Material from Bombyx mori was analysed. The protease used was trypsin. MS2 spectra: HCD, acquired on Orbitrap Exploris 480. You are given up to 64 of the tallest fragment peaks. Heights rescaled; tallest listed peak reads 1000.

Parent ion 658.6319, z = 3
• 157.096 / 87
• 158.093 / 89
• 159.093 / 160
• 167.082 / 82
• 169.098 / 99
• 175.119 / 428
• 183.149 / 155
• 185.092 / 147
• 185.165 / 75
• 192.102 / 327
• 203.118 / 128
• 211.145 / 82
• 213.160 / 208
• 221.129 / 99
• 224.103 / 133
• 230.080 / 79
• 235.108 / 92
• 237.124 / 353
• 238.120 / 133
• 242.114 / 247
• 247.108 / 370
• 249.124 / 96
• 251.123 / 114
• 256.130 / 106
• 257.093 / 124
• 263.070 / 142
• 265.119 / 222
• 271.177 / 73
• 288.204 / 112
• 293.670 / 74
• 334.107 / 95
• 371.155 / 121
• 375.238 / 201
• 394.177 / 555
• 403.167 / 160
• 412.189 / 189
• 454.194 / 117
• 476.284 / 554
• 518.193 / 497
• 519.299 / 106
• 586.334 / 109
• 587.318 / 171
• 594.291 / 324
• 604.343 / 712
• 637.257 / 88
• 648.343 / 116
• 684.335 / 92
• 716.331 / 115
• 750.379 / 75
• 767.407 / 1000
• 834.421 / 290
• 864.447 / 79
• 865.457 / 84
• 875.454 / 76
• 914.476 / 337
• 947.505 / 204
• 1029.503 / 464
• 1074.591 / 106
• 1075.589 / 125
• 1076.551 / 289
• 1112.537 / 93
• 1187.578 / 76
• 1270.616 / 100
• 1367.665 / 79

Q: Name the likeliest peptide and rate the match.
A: YTFMPSAM(+15.99)DFYQTSLR (confidence 95%)

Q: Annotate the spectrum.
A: 175.12 is y1 +R, 288.20 is y2 +L, 375.24 is y3 +S, 476.28 is y4 +T, 604.34 is y5 +Q, 767.41 is y6 +Y, 914.48 is y7 +F, 1029.50 is y8 +D, 716.33 is y12(2+), 265.12 is b2 +YT, 412.19 is b3 +F, 158.09 is y1-NH3, 271.18 is y2-NH3, 586.33 is y5-H2O, 587.32 is y5-NH3, 293.67 is y5-H2O(2+), 750.38 is y6-NH3, 1112.54 is y9-CH4SO, 1270.62 is y11-CH4SO, 1367.67 is y12-CH4SO, 684.34 is y12-CH4SO(2+), 247.11 is b2-H2O, 394.18 is b3-H2O, 237.12 is a2, 157.10 is internal PS-CO, 167.08 is internal PS-H2O, 185.09 is internal PS, 221.13 is internal TF-CO, 238.12 is internal PSA-H2O, 249.12 is internal TF, 256.13 is internal PSA, 263.07 is internal M(+15.99)D, 334.11 is internal AM(+15.99)D, 403.17 is internal PSAM(+15.99), 518.19 is internal PSAM(+15.99)D